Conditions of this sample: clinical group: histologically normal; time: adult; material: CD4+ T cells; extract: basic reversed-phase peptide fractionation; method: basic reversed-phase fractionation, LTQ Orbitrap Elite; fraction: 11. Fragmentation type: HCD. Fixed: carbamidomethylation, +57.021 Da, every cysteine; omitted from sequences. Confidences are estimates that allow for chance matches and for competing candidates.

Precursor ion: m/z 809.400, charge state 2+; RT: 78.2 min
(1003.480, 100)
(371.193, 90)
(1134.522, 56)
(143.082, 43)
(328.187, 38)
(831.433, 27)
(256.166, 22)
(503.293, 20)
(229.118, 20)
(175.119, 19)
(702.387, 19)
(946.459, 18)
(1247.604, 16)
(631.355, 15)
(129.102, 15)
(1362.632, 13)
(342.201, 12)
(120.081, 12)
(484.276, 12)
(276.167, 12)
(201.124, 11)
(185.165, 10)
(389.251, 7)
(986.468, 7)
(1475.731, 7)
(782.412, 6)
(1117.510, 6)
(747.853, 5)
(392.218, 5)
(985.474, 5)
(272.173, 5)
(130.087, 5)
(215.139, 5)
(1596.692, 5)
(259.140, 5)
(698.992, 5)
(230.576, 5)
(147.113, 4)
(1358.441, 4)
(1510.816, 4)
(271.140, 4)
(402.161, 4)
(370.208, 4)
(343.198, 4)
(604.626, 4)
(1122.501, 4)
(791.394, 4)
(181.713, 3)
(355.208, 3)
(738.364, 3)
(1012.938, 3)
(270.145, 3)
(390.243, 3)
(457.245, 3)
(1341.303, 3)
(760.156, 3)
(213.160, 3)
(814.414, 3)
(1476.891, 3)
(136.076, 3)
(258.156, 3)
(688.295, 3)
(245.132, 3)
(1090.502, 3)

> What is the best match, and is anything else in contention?
[Carbamyl]-VLDLMGDEAQNLTR (prob. 0.99)

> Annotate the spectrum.
1003.480 [y_9] | 371.193 [b_3] | 1134.522 [y_10] | 143.082 [b_1] | 831.433 [y_7] | 256.166 [b_2] | 503.293 [y_4] | 229.118 [int(LD)] | 175.119 [y_1] | 702.387 [y_6] | 946.459 [y_8] | 1247.604 [y_11] | 631.355 [y_5] | 1362.632 [y_12] | 342.201 [int(LDL)] | 484.276 [b_4] | 276.167 [y_2] | 201.124 [int(LD-CO)] | 389.251 [y_3] | 985.474 [y_9-H2O] | 215.139 [int(LT)] | 259.140 [y_2-NH3] | 343.198 [a_3] | 738.364 [y_13²⁺] | 258.156 [y_2-H2O] | 245.132 [int(LM)]

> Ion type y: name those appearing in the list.
y1, y2, y3, y4, y5, y6, y7, y8, y9, y10, y11, y12 and y13.

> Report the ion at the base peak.
That's y_9 at m/z 1003.480, in other words the last 9 residues (GDEAQNLTR), charge 1+.